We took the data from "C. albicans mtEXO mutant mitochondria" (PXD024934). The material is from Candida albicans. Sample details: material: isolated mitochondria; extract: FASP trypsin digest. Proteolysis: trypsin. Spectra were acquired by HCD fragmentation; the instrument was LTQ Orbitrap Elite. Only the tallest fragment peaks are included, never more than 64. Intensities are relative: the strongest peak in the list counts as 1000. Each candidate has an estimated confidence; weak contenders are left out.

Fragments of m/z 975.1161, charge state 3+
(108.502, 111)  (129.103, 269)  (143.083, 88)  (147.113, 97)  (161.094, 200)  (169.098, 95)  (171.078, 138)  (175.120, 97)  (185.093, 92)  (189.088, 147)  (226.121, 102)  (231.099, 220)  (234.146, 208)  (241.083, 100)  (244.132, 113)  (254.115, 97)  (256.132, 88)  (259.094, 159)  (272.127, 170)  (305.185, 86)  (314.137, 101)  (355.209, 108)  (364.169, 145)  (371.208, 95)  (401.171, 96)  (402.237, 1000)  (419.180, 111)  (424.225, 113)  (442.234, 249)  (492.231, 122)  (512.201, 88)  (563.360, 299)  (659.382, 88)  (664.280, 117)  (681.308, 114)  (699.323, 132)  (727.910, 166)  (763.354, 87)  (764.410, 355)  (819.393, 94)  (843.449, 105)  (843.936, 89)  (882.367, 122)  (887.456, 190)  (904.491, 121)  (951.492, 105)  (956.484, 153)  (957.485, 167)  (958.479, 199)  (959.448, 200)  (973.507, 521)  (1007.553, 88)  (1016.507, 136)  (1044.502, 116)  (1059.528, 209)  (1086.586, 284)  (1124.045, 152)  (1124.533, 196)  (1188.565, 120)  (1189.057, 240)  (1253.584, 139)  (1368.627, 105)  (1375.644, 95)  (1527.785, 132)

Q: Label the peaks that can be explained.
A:
  147.11 y1
  234.15 y2
  305.19 y3
  402.24 y4
  659.38 y7
  1086.59 y12
  764.41 y16++
  843.45 y18++
  951.49 y20++
  1059.53 y22++
  1124.05 y23++
  1188.57 y24++
  189.09 b2
  419.18 b4
  129.10 y1-H2O
  171.08 b2-H2O
  272.13 b3-H2O
  401.17 b4-H2O
  161.09 a2
  226.12 int ATA-H2O
  244.13 int ATA
  256.13 int GTP
  314.14 int PTD
  442.23 int PTDK
  1189.06 y24++ isotope

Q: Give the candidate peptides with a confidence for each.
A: TSTEEEESEESGTPTDKPSATAGTVPASK
ID confidence: 99%

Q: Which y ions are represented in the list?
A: y1, y2, y3, y4, y7, y12, y16, y18, y20, y22, y23 and y24.

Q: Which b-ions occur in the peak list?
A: b2 and b4.

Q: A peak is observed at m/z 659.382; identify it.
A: The signal at m/z 659.382 is annotated y7: the last 7 residues (GTVPASK), charge 1+.